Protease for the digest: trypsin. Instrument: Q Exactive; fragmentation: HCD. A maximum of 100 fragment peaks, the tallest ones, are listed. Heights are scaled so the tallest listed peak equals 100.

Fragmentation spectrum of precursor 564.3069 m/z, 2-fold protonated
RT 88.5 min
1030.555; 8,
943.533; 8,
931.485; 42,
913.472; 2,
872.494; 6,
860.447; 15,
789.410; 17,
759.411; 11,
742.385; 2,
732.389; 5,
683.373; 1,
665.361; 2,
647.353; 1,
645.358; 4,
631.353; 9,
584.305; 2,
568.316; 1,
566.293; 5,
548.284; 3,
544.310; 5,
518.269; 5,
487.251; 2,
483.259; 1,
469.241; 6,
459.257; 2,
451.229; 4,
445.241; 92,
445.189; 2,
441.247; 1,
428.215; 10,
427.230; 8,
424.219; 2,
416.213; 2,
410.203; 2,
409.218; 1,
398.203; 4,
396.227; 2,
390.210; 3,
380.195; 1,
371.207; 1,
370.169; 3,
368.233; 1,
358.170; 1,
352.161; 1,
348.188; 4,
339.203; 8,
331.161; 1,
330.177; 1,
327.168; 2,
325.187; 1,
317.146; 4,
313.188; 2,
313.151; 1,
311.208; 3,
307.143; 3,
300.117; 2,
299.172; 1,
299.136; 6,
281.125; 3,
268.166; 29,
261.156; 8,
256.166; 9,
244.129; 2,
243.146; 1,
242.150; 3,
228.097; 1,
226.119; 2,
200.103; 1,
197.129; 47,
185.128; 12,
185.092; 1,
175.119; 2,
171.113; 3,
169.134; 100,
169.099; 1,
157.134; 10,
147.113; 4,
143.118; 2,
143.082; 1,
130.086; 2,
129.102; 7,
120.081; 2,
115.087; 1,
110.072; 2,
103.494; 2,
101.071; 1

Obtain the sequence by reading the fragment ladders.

Taking the precursor at m/z 564.3069 with its charge of 2+, we get a neutral mass of 1126.599 Da.

With water plus a proton (19.018) as the starting point, the y ladder from the C-terminus reads:
y1 147.113: +128.095 = K
y2 261.156: +114.043 = N
y3 348.188: +87.032 = S
y4 445.241: +97.053 = P
y5 544.310: +99.069 = V
y6 645.358: +101.048 = T
y7 732.389: +87.031 = S
y8 789.410: +57.021 = G
y9 860.447: +71.037 = A
y10 931.485: +71.038 = A
y11 1030.555: +99.070 = V
Going from the last y ion to the whole peptide (MH+): 97.05 = P

Series: b; read from: N-terminus; start: a proton (1.007):
b2 197.129: +196.122 = a gap that could be P + V
b3 268.166: +71.037 = A
b4 339.203: +71.037 = A
b5 396.227: +57.024 = G
b6 483.259: +87.032 = S
b7 584.305: +101.046 = T
b8 683.373: +99.068 = V

This spectrum was matched to PVAAGSTVPSNK, which has a computed mass of 1126.598 Da.

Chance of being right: 0.99
Peak labels: 147.113 is y1+ | 261.156 is y2+ | 348.188 is y3+ | 445.241 is y4+ | 544.310 is y5+ | 645.358 is y6+ | 732.389 is y7+ | 789.410 is y8+ | 860.447 is y9+ | 931.485 is y10+ | 1030.555 is y11+ | 197.129 is b2+ | 268.166 is b3+ | 339.203 is b4+ | 396.227 is b5+ | 483.259 is b6+ | 584.305 is b7+ | 683.373 is b8+ | 129.102 is y1-H2O+ | 130.086 is y1-NH3+ | 243.146 is y2-H2O+ | 244.129 is y2-NH3+ | 330.177 is y3-H2O+ | 331.161 is y3-NH3+ | 427.230 is y4-H2O+ | 428.215 is y4-NH3+ | 913.472 is y10-H2O+ | 566.293 is b7-H2O+ | 665.361 is b8-H2O+ | 169.134 is a2+ | 311.208 is a4+ | 115.087 is int. AA-CO | 143.082 is int. AA | 143.118 is int. VA-CO | 171.113 is int. VA | 185.092 is int. PS | 200.103 is int. AAG | 242.150 is int. VAA | 281.125 is int. PSN-H2O | 299.136 is int. PSN | 299.172 is int. VAAG | 317.146 is int. AGST | 398.203 is int. VPSN